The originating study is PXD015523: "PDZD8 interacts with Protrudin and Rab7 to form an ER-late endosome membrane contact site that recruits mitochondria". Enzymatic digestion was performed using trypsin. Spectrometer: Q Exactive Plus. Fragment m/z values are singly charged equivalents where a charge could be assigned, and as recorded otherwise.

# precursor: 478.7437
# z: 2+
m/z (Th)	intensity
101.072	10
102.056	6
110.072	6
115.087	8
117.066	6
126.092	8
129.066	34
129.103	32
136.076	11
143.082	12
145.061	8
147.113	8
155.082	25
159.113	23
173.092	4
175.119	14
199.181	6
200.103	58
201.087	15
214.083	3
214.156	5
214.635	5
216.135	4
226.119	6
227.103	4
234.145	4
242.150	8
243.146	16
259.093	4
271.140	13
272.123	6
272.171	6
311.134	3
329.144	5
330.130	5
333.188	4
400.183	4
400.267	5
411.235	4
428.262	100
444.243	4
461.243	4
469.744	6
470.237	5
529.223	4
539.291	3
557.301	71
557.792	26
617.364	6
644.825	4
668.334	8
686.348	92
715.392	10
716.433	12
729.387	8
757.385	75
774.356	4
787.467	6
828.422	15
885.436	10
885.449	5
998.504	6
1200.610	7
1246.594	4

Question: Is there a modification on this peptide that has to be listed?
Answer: Nope.

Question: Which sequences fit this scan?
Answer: AGAAEEPGVR
Probability: 99%

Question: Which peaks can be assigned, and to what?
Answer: {"y1 +R": 175.119, "y4 +PGV": 428.262, "y5 +E": 557.301, "y6 +E": 686.348, "y7 +A": 757.385, "y8 +A": 828.422, "y9 +G": 885.436, "b2 +AG": 129.066, "b3 +A": 200.103, "b4 +A": 271.140, "b5 +E": 400.183, "b6 +E": 529.223, "y4-NH3": 411.235, "y5-H2O": 539.291, "y6-H2O": 668.334, "a2": 101.072, "a4": 243.146, "int. AA-CO": 115.087, "int. AA": 143.082, "int. PG": 155.082, "int. AE-CO": 173.092, "int. AE": 201.087, "int. EP": 227.103, "int. EE": 259.093, "int. AAE": 272.123, "int. GAAE": 329.144, "int. AEE": 330.130, "E immonium": 102.056}

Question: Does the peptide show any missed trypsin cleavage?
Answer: Missed cleavages: none.

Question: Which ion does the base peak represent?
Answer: The peak at m/z 428.262 comes from y4, that is, the last 4 residues (PGVR), charge 1+.

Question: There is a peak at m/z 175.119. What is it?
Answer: m/z: 175.119 | Ion: y1 | Description: the last residue (R), charge 1+

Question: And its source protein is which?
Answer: Phospholipid transfer protein C2CD2L (C2CD2L, O14523), residues 77 to 86.